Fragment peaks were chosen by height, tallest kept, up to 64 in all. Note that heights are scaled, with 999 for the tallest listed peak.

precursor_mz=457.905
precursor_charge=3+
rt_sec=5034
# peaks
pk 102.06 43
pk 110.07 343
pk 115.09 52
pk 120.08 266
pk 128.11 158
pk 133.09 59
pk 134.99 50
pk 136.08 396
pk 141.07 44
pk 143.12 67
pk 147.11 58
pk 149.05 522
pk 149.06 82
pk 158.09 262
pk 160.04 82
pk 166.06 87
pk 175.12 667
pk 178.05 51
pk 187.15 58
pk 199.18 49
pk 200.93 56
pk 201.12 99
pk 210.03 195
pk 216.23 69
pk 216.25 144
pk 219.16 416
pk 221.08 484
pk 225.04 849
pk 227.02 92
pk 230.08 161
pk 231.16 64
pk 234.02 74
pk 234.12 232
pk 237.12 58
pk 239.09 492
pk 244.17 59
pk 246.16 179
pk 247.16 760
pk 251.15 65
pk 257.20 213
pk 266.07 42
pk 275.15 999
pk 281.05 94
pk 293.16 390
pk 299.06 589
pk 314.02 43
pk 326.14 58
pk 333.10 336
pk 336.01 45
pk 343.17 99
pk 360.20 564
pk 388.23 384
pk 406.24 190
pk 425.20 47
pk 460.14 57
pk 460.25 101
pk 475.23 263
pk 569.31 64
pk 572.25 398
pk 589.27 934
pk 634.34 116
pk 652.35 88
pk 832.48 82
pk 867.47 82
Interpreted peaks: 175.12 y1 +R | 246.16 y2 +A | 360.20 y3 +N | 475.23 y4 +D | 589.27 y5 +N | 293.16 b2 +(+42.01)-IH | 406.24 b3 +L | 569.31 b4 +Y | 158.09 y1-NH3 | 343.17 y3-NH3 | 572.25 y5-NH3 | 275.15 b2-H2O | 388.23 b3-H2O | 652.35 b5-H2O | 128.11 a1 | 230.08 internal-ND | 251.15 internal-HL | 110.07 H immonium | 136.08 Y immonium
Interpretation: (+42.01)-IHLYTLNDNAR [85%]
Bonds covered: 8 of 10
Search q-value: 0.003
Residues whose order the peaks leave open: I1-H2, T5-L6

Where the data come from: Cleaved with trypsin. MS/MS acquired on Q Exactive HF.